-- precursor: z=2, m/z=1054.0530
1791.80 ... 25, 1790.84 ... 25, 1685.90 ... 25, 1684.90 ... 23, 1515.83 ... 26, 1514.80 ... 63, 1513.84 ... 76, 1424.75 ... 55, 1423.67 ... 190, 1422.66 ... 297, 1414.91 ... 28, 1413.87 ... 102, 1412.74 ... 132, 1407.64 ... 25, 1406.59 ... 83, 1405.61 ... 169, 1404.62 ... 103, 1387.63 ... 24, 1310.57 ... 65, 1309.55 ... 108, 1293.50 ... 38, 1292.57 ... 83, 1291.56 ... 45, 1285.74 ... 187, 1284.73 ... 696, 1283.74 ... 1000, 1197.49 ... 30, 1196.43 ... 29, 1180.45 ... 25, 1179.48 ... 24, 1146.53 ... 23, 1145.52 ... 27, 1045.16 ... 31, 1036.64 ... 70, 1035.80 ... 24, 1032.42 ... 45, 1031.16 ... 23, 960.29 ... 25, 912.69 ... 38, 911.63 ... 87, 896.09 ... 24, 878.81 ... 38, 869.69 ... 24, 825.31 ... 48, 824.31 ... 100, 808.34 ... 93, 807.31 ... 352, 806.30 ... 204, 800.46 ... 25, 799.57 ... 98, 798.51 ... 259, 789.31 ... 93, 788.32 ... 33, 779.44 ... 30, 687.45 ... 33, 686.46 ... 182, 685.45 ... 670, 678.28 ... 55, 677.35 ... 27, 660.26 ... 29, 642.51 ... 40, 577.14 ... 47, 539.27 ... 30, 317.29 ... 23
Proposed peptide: MGYAGNTEPQFIIPSAIAVK, probability 99%
Modified residues: none; Formula: C96H151N23O28S; Calculated monoisotopic mass: 2106.0820 Da; Bonds covered: 8 of 19
Identified fragments:
1791.80 ... 25 b17 M+1, 1790.84 ... 25 b17, 1685.90 ... 25 y16 M+1, 1684.90 ... 23 y16, 1515.83 ... 26 ?, 1514.80 ... 63 y14 M+1, 1513.84 ... 76 y14, 1424.75 ... 55 ?, 1423.67 ... 190 b13 M+1, 1422.66 ... 297 b13, 1414.91 ... 28 ?, 1413.87 ... 102 y13 M+1, 1412.74 ... 132 y13, 1407.64 ... 25 ?, 1406.59 ... 83 b13-NH3 M+1, 1405.61 ... 169 b13-NH3, 1404.62 ... 103 b13-H2O, 1387.63 ... 24 ?, 1310.57 ... 65 b12 M+1, 1309.55 ... 108 b12, 1293.50 ... 38 b12-NH3 M+1, 1292.57 ... 83 b12-NH3, 1291.56 ... 45 b12-H2O, 1285.74 ... 187 ?, 1284.73 ... 696 y12 M+1, 1283.74 ... 1000 y12, 1197.49 ... 30 ?, 1196.43 ... 29 b11, 1180.45 ... 25 ?, 1179.48 ... 24 b11-NH3, 1146.53 ... 23 ?, 1145.52 ... 27 ?, 1045.16 ... 31 prec-H2O^2+, 1036.64 ... 70 ?, 1035.80 ... 24 ?, 1032.42 ... 45 b10-NH3, 1031.16 ... 23 ?, 960.29 ... 25 ?, 912.69 ... 38 y9 M+1, 911.63 ... 87 y9, 896.09 ... 24 ?, 878.81 ... 38 ?, 869.69 ... 24 ?, 825.31 ... 48 b8 M+1, 824.31 ... 100 b8, 808.34 ... 93 b8-NH3 M+1, 807.31 ... 352 b8-NH3, 806.30 ... 204 b8-H2O, 800.46 ... 25 ?, 799.57 ... 98 y8 M+1, 798.51 ... 259 y8, 789.31 ... 93 ?, 788.32 ... 33 ?, 779.44 ... 30 ?, 687.45 ... 33 ?, 686.46 ... 182 y7 M+1, 685.45 ... 670 y7, 678.28 ... 55 b7-NH3, 677.35 ... 27 b7-H2O, 660.26 ... 29 ?, 642.51 ... 40 y12^2+, 577.14 ... 47 b6-NH3, 539.27 ... 30 ?, 317.29 ... 23 y3

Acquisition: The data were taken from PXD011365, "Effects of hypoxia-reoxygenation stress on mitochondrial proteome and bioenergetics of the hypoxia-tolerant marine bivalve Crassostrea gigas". The sample originates from Magallana gigas. Experimental condition: material: gill mitochondria; extract: phosphoprotein-enriched mitochondrial proteins. Digestion of the proteins employed trypsin. Fragment masses are of low resolution, good to about 0.5 m/z.